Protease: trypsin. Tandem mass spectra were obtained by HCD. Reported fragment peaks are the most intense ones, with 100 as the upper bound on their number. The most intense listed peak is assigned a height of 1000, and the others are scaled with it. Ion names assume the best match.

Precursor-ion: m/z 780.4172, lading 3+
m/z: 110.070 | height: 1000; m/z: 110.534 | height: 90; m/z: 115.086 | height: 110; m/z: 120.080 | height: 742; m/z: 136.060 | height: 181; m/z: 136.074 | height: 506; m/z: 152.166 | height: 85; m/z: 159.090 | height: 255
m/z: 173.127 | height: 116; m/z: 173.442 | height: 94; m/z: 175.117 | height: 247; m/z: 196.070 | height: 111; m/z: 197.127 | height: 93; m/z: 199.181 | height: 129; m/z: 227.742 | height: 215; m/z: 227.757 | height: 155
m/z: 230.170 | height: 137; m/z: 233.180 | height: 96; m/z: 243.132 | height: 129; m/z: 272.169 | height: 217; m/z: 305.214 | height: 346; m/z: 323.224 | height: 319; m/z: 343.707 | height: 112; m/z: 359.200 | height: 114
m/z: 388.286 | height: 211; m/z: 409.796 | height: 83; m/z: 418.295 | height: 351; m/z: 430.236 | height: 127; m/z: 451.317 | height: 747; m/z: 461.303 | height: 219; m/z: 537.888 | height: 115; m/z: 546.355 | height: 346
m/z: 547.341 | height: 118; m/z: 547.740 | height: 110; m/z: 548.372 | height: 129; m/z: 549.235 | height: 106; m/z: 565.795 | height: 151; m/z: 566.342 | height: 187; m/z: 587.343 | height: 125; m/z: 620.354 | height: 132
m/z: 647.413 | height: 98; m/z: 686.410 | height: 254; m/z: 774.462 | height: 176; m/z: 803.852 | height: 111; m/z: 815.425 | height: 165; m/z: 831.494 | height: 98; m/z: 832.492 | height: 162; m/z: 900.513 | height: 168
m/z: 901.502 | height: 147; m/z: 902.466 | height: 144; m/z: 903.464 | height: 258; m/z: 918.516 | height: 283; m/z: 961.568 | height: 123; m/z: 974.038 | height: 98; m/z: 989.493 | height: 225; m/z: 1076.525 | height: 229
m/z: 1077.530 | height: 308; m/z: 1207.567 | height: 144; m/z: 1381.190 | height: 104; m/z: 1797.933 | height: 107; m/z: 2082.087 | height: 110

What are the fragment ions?
y1 175.117, y2 272.169, y3 359.200, y4 430.236, y8 815.425, y9 902.466, y10 989.493, y11 1076.525, y12 1207.567, b1 418.295, b2 546.355, b4 774.462, b6 918.516, b6-H2O 900.513, cleaved tag 305.214, y11 13C 1077.530

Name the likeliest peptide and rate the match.
[TMTpro]-LQLDGSLTMSSSGSLQASPR
Certainty: 90%

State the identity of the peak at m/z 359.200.
mz=359.200; ion=y3; description=the last 3 residues (SPR), charge 1+

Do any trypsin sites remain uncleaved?
None.